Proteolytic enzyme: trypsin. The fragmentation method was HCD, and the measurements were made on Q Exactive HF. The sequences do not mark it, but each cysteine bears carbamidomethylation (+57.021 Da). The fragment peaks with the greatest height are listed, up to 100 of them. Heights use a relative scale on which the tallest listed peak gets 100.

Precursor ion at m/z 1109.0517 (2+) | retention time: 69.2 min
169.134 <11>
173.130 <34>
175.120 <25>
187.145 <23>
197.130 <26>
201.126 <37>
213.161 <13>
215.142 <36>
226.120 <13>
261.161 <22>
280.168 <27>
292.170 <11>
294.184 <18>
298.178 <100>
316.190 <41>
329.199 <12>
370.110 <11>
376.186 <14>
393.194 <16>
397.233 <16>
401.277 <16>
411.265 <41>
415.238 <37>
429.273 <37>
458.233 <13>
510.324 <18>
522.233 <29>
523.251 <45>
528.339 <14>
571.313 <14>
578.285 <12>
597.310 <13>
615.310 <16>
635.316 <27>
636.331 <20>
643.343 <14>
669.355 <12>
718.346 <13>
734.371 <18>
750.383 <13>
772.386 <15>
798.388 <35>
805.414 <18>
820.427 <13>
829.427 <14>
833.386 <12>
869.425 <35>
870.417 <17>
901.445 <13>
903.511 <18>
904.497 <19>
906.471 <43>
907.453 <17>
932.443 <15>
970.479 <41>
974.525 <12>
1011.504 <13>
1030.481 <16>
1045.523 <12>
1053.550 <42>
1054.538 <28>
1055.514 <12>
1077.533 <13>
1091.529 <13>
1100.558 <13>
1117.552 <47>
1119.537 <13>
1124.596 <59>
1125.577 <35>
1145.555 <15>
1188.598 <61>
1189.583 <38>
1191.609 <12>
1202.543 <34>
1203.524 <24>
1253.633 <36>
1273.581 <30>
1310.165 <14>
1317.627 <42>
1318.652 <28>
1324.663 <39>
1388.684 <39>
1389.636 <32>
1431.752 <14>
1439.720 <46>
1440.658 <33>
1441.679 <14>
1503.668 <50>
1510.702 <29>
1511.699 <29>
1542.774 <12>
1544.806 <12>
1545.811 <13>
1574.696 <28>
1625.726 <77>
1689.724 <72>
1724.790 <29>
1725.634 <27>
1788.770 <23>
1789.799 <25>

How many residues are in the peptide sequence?
Number of residues: 20.

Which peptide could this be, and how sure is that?
LTTLVDADAEAFTAYLEAM[Oxidation]R (high, 99%)

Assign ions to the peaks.
y1 = 175.12, y3 = 393.19, y4 = 522.23, y5 = 635.32, y6 = 798.39, y7 = 869.43, y8 = 970.48, y9 = 1117.55, y10 = 1188.60, y11 = 1317.63, y12 = 1388.68, y13 = 1503.67, y14 = 1574.70, y15 = 1689.72, b2 = 215.14, b3 = 316.19, b4 = 429.27, b5 = 528.34, b8 = 829.43, b11 = 1100.56, y8-CH4SO = 906.47, y9-CH4SO = 1053.55, y12-CH4SO = 1324.66, b2-H2O = 197.13, b3-H2O = 298.18, b4-H2O = 411.27, b5-H2O = 510.32, b10-H2O = 1011.50, a2 = 187.15, a4 = 401.28

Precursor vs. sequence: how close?
Since the calculated m/z is 1109.0408, the error works out to +9.8 ppm.

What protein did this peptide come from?
Formimidoyltransferase-cyclodeaminase (FTCD, O95954), residues 405 to 424.

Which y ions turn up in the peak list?
y1, y3, y4, y5, y6, y7, y8, y9, y10, y11, y12, y13, y14 and y15.